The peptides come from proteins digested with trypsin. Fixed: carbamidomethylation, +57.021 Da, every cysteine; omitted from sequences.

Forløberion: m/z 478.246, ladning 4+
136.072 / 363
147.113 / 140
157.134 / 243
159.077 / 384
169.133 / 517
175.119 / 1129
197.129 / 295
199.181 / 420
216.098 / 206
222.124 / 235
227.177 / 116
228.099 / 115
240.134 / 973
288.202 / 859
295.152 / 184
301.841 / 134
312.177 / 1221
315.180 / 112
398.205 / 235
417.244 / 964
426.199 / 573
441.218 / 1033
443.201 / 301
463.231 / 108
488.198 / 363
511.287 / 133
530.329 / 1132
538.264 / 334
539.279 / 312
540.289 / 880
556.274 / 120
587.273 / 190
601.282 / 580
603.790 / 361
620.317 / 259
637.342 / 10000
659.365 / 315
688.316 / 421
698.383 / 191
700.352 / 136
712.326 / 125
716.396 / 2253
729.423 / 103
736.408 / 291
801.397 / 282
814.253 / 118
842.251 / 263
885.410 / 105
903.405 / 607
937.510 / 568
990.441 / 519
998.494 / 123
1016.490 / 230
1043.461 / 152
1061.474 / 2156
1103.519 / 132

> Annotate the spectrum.
175.119 -> y1 +R, 312.177 -> y2 +H, 441.218 -> y3 +E, 540.289 -> y4 +V, 637.342 -> y5 +P, 736.408 -> y6 +V, 159.077 -> b2 +AS, 1061.474 -> b10, 295.152 -> y2-NH3, 620.317 -> y5-NH3, 228.099 -> b3-H2O, 556.274 -> b6-H2O, 1043.461 -> b10-H2O, 169.133 -> internal VP-CO, 197.129 -> internal VP, 216.098 -> internal SQ, 463.231 -> internal PVEH, 488.198 -> internal KDED

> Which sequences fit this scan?
ASSQTVKDEDIVPVEHR [99%]